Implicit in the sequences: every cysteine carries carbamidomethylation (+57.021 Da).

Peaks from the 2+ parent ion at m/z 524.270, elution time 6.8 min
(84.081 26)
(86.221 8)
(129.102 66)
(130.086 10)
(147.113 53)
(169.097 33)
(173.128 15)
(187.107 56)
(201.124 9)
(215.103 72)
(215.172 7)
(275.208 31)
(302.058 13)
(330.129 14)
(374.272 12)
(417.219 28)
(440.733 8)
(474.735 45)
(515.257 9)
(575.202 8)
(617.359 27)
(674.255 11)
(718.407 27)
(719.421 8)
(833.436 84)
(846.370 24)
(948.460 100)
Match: VDDTNEVKK
Confidence: high, 99%
Also possible: nothing close
Modifications: none
Formula: C43H74N12O18
Bond coverage: 7 of 8
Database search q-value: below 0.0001
Protein: Apolipophorins (100120378, A0A7M7G5E8)
Protein positions: 2716-2724
Species: Nasonia vitripennis
Measured neutral mass: 1046.525 Da
Order not shown by the fragments: N5-E6
Assignments: imm. K-NH3 = 84.081, y1-H2O = 129.102, y1-NH3 = 130.086, y1 = 147.113, a2 = 187.107, b2 = 215.103, y2 = 275.208, b3 = 330.129, y3 = 374.272, y7^2 = 417.219, y8^2 = 474.735, precursor-H2O^2 = 515.257, y5 = 617.359, b6 = 674.255, y6 = 718.407, y7 = 833.436, y8 = 948.460

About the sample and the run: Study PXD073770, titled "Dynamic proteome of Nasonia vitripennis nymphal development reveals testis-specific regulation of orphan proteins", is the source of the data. Derived from Nasonia vitripennis. Enzyme: trypsin. Recorded on Q Exactive HF.